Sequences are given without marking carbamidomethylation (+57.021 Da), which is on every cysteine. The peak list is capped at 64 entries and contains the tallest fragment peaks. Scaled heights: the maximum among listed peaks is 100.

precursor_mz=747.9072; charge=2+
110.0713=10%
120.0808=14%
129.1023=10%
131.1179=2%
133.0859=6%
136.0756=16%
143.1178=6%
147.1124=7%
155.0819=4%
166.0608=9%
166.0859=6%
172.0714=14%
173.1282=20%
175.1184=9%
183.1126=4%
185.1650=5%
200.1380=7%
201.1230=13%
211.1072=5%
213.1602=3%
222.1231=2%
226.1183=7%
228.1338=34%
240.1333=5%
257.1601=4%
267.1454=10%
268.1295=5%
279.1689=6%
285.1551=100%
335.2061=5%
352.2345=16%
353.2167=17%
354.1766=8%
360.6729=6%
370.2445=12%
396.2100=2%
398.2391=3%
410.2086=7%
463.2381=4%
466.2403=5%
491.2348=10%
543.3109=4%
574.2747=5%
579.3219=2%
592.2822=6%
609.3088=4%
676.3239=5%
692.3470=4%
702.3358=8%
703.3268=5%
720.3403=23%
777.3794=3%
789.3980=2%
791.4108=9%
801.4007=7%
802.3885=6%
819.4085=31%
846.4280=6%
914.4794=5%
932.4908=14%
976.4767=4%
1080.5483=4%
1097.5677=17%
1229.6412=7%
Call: INGIPQQHTQVLF
Match confidence: probable
Modifications: none
Matched intensity: 46%
What each peak is: 166.0859 y1; 279.1689 y2; 1097.5677 y9; 228.1338 b2; 285.1551 b3; 398.2391 b4; 1080.5483 y9-NH3; 211.1072 b2-NH3; 267.1454 b3-H2O; 268.1295 b3-NH3; 200.1380 a2; 257.1601 a3; 370.2445 a4; 354.1766 int. PQQ; 466.2403 int. HTQV; 491.2348 int. PQQH; 592.2822 int. PQQHT; 720.3403 int. PQQHTQ; 110.0713 immonium H; 120.0808 immonium F

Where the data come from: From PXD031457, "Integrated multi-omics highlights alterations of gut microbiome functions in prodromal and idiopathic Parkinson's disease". Digestion enzyme: trypsin. The experiment used Q Exactive HF as its mass spectrometer.